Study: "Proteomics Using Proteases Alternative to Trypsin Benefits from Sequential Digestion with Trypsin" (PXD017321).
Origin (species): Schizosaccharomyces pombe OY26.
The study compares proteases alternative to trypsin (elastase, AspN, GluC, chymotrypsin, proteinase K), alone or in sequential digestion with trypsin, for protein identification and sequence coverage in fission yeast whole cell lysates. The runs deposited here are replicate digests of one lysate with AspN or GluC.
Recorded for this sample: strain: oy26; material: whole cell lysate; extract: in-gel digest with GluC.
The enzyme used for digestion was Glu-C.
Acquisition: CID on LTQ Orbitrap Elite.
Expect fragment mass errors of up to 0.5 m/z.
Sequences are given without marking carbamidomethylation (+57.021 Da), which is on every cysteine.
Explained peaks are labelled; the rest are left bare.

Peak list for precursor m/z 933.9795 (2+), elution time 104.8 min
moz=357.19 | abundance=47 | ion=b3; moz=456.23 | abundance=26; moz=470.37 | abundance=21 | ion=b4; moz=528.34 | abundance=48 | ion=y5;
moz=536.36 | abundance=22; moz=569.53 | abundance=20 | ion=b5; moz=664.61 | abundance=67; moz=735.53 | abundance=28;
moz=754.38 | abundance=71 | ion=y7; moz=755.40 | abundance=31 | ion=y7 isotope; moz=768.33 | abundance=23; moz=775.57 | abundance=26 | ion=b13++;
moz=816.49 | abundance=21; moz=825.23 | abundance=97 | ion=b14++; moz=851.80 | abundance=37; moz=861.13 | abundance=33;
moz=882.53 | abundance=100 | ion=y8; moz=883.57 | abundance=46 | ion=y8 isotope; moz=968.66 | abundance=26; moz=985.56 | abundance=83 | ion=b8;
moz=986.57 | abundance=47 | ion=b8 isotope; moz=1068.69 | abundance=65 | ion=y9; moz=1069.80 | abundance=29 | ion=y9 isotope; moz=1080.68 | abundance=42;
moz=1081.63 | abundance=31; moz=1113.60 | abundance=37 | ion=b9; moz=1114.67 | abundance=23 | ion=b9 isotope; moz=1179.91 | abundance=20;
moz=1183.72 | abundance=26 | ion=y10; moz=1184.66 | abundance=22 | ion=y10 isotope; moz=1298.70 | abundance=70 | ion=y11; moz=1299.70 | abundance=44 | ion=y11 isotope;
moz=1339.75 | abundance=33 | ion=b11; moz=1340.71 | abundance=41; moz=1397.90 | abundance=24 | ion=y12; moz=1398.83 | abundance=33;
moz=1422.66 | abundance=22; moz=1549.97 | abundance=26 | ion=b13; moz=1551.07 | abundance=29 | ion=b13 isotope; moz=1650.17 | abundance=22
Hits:
#1 INELVDDWKPEPLVAE (99%)
PTMs: none
Formula: C85H131N19O28
Calculated mass: 1865.9411 Da
Cleavages seen: 10 of 15
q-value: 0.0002
Protein's organism: Schizosaccharomyces pombe
Measured neutral mass: 1865.944 Da